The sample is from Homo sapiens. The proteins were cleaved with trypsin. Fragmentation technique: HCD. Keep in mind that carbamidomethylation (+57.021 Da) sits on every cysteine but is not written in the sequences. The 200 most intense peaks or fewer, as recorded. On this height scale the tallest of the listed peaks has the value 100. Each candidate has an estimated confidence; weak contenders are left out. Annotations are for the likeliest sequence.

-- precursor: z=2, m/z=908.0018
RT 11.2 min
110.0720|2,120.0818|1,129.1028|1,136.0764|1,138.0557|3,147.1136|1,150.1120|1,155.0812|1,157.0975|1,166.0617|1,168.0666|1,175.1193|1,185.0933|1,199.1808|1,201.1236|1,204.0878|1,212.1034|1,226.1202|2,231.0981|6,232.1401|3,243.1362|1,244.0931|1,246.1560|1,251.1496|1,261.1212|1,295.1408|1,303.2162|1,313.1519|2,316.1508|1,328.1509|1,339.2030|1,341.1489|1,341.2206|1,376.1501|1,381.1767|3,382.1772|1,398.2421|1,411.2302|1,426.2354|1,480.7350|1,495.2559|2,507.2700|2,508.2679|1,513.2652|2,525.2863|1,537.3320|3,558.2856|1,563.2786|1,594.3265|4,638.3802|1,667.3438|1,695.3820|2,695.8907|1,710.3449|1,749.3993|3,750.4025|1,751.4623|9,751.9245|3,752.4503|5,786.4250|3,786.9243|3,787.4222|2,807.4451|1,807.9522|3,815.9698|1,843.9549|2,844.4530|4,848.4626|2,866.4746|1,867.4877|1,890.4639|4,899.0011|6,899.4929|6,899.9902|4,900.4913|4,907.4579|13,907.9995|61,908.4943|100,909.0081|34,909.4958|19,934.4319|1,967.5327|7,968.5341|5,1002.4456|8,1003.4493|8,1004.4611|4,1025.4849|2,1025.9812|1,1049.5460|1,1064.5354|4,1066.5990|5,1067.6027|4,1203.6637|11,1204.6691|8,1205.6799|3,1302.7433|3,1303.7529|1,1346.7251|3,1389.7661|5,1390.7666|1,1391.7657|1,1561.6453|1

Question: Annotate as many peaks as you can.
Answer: 147.1136 is y1 | 537.3320 is y4 | 638.3802 is y5 | 751.4623 is y6 | 866.4746 is y7 | 967.5327 is y8 | 1066.5990 is y9 | 1203.6637 is y10 | 1302.7433 is y11 | 1389.7661 is y12 | 695.3820 is y12(2+) | 751.9245 is y13(2+) | 815.9698 is y14(2+) | 185.0933 is b2 | 313.1519 is b3 | 426.2354 is b4 | 513.2652 is b5 | 749.3993 is b7 | 848.4626 is b8 | 1064.5354 is b10 | 786.4250 is b14(2+) | 129.1028 is y1-H2O | 525.2863 is y9-NH3(2+) | 807.4451 is y14-NH3(2+) | 295.1408 is b3-H2O | 495.2559 is b5-H2O | 594.3265 is b6-H2O | 157.0975 is a2 | 398.2421 is a4 | 899.0011 is prec-H2O(2+) | 907.9995 is prec(2+) | 201.1236 is int LS | 226.1202 is int PQ | 316.1508 is int VTD | 339.2030 is int PQL | 110.0720 is imm H | 750.4025 is b7+i | 786.9243 is b14(2+)+i | 787.4222 is b14(2+)+2i | 908.4943 is prec(2+)+i | 968.5341 is y8+i | 1067.6027 is y9+i | 1204.6691 is y10+i | 1205.6799 is y10+2i | 1303.7529 is y11+i | 1390.7666 is y12+i | 1391.7657 is y12+2i

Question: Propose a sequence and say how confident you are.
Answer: SPQLSVHVTDLTHRPK
Certainty: 99%
Alternative assignments: none in contention

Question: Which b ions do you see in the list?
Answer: b2, b3, b4, b5, b7, b8, b10 and b14.

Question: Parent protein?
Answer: Myeloid cell surface antigen CD33 (CD33, P20138), residues 131 to 146.

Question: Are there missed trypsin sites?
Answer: None present.